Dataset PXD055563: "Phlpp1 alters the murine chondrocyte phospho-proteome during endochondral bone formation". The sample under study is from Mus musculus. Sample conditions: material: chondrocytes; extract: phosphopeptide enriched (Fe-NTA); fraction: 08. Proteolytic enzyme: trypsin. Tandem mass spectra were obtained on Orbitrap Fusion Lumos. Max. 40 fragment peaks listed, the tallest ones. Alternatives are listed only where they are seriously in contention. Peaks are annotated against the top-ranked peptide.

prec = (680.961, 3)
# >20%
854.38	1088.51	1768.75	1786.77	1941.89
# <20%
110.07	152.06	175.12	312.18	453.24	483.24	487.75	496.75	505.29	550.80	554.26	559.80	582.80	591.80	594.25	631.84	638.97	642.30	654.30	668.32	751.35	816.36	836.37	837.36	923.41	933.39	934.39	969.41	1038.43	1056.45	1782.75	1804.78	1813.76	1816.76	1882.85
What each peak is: y1 +R (175.12) | y2 +H (312.18) | y4 +GN (483.24) | y6 +GQ (668.32) | y8 +GE (854.38) | y9 +D (969.41) | b2 +[+304.2071]-AE (505.29) | b5(2+) +RED (453.24) | b7(2+) +S[+79.9663]D (594.25) | y8-H2O (836.37) | y8-NH3 (837.36) | y10-H3PO4 (1038.43) | b6-H3PO4(2+) (487.75) | b13-H3PO4(2+) (816.36) | immonium H (110.07)
What it could be:
1. [+304.2071]-AEREDS[+79.9663]DGEGQGNHR | confident
Explained intensity: 28%
Bonds covered: 8 of 14
Measured neutral mass: 2039.861 Da
Stretches of unproven order: A1-E2, R3-D5, G8-E9, G10-Q11, G12-N13